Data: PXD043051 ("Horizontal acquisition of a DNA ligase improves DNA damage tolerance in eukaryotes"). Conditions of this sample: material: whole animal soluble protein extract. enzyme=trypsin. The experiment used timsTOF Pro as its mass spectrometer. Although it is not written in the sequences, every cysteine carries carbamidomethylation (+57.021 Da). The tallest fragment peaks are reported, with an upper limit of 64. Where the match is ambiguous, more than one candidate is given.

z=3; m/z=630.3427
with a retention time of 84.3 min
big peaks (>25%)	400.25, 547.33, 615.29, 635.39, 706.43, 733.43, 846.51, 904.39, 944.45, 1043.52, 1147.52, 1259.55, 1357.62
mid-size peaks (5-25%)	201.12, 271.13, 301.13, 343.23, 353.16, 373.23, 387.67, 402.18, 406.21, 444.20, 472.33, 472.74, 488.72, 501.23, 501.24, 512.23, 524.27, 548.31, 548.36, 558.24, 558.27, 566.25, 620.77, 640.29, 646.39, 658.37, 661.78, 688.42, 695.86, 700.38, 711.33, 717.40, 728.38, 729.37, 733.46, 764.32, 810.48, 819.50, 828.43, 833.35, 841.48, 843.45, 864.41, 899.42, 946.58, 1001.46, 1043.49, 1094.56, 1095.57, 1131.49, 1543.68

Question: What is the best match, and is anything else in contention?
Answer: {"HYTVGGLTDVLSVFGPVK": "secure"}

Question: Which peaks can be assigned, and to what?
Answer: 343.23 y3 | 400.25 y4 | 547.33 y5 | 646.39 y6 | 733.43 y7 | 846.51 y8 | 301.13 b2 | 402.18 b3 | 501.24 b4 | 558.27 b5 | 615.29 b6 | 728.38 b7 | 944.45 b9 | 1043.52 b10 | 406.21 b8-H2O(2+) | 700.38 a7 | 201.12 int TV

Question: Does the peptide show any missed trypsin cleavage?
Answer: No missed cleavages.

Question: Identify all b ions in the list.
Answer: b2, b3, b4, b5, b6, b7, b9 and b10.